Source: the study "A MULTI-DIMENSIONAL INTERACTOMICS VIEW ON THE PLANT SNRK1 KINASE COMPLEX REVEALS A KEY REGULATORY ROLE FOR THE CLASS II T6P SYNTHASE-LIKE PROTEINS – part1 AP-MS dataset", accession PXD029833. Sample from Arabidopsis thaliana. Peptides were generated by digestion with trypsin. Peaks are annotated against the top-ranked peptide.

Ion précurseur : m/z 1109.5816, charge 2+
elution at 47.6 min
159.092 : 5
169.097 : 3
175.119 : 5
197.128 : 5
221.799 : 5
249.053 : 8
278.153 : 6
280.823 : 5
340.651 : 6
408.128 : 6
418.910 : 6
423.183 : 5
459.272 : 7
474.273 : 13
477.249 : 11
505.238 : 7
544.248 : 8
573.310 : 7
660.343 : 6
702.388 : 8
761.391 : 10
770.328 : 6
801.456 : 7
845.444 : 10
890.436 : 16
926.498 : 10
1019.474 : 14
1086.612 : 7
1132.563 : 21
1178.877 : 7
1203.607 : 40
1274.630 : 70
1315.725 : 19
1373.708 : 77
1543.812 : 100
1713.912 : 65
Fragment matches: y(15) (1543.81) | y(13) (1373.71) | y(12) (1274.63) | y(17) (1713.91) | y(11) (1203.61) | y(10) (1132.56) | y(8) (890.44) | y(9) (1019.47) | a(6) (477.25) | y(7) (761.39) | b(11)-H2O (926.50) | b(10) (845.44) | b(7)-H2O (544.25) | b(13) (1086.61) | y(4) (459.27) | y(5) (573.31) | b(6) (505.24) | y(6) (660.34) | y(1) (175.12)
Sequence: FGSGGVGLGIVAALEETSNGINR (near certain, 99%)
Modified residues: none
Formula: C95H156N28O33
Share of listed intensity explained: 80%
Cleavages seen: 13 of 22
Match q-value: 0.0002